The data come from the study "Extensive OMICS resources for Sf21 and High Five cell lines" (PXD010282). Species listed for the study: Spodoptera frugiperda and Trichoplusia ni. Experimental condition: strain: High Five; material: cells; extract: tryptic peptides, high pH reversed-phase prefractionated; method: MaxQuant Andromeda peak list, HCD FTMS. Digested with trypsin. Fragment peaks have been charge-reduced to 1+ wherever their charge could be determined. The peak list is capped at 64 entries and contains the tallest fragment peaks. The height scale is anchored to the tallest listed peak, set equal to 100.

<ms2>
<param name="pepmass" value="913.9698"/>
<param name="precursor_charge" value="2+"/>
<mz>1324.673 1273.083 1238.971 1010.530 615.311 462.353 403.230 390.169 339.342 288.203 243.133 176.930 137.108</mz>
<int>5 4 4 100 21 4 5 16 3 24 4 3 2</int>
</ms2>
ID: IEM(ox)LSNLPANIPDDLR
Estimated confidence: 90%
Formula: C78H131N21O27S; Calculated monoisotopic mass: 1825.9244 Da; Error: +0.4 ppm; Matched intensity: 89%; Backbone bonds with an ion: 7 of 15; Organism: Trichoplusia ni; Neutral mass: 1825.925 Da; Order not shown by the fragments: I1-E2, S5-L7, P8-I11, P12-D13, L15-R16
Ion assignments: 243.13 -> b2, 288.20 -> y2, 390.17 -> b3, 403.23 -> y3, 615.31 -> y5, 1010.53 -> y9, 1324.67 -> y12